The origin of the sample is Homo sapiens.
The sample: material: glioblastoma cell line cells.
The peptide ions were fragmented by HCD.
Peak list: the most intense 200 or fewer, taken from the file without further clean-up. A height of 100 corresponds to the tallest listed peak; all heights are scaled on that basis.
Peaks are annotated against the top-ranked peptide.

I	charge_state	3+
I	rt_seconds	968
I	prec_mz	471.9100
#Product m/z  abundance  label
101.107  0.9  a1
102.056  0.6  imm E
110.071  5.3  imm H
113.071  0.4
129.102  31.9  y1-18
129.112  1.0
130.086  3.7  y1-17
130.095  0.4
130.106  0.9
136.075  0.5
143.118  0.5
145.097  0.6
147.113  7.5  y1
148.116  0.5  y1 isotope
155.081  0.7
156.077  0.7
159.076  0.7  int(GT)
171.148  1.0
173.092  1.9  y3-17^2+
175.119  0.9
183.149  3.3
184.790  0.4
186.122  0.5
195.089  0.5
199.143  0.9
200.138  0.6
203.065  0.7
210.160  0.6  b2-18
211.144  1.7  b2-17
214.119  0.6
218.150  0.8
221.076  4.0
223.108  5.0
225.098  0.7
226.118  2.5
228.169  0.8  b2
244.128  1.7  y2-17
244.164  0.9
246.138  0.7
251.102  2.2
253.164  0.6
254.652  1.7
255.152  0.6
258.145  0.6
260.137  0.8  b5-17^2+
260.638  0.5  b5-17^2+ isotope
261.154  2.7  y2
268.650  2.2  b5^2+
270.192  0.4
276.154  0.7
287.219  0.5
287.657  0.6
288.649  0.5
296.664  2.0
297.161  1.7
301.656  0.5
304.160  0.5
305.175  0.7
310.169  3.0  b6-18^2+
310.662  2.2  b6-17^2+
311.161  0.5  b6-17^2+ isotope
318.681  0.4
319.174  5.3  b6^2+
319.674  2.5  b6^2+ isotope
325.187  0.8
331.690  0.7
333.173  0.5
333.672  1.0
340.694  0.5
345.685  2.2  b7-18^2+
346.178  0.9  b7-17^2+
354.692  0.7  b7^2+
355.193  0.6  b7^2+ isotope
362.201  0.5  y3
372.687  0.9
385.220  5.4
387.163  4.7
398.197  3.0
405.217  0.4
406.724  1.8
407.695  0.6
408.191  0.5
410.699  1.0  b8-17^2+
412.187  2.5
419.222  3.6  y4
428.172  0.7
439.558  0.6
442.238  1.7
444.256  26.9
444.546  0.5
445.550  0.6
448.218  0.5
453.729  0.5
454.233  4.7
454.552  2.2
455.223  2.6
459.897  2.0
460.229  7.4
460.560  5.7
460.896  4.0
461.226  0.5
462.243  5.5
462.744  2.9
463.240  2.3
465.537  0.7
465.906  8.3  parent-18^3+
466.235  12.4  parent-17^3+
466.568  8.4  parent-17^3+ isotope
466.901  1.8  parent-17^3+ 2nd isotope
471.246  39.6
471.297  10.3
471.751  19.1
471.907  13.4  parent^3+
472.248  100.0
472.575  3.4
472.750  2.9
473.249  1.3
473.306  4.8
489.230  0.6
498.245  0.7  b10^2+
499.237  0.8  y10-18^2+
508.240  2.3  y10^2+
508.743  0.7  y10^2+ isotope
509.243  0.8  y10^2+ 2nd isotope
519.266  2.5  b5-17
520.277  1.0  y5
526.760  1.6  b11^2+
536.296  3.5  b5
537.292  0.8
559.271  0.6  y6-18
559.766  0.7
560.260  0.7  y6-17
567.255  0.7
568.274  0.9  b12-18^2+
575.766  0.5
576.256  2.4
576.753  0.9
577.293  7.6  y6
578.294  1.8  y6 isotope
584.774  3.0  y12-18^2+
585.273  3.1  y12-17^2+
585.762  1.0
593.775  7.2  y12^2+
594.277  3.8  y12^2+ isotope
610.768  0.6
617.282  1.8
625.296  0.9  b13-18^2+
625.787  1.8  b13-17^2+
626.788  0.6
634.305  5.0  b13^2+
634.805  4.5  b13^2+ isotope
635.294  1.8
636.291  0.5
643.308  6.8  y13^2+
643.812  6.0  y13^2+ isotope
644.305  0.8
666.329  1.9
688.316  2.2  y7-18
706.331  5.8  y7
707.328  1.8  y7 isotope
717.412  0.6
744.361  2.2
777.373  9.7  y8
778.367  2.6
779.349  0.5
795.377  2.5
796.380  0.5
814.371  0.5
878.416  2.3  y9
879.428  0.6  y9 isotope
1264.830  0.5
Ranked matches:
1) KVGNHTAEGTGTNK: 0.99
Precursor mass error: +5.2 ppm
Explained intensity: 39%
Bonds covered: 12 of 13
Protein match: Double-stranded RNA-binding protein Staufen homolog 1 (STAU1, O95793)
Residues: 324-337
Organism: Homo sapiens
Precursor neutral mass: 1412.708 Da
Order not shown by the fragments: G3-N4